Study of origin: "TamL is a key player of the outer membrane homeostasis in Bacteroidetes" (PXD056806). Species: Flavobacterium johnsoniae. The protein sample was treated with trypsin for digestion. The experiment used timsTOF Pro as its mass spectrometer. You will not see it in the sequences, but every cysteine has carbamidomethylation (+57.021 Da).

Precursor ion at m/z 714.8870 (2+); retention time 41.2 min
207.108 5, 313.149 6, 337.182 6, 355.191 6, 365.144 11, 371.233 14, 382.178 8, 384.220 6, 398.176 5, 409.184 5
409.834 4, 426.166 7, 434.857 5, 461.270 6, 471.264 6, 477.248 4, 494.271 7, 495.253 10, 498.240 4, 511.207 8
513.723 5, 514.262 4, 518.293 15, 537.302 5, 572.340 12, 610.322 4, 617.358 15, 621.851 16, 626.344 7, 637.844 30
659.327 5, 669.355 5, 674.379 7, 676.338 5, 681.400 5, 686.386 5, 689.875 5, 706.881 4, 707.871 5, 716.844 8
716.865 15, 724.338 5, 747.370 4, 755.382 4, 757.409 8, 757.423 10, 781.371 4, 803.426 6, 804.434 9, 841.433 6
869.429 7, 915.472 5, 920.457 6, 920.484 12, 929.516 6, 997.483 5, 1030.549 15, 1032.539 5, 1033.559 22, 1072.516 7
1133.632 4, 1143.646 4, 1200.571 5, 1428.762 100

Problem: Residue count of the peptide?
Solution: 14 amino acid residues.

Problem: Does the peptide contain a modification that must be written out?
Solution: None.

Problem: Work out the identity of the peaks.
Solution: y4 (461.270), y5 (518.293), y6 (617.358), y7 (674.379), y8 (803.426), y10 (1030.549), y11 (1143.646), y12++ (621.851), y13++ (686.386), b6 (626.344), b7 (755.382), b5-H2O (495.253), parent (1428.762)

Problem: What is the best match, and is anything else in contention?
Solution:
1) GEVINLEGVGADKK | confident, 99%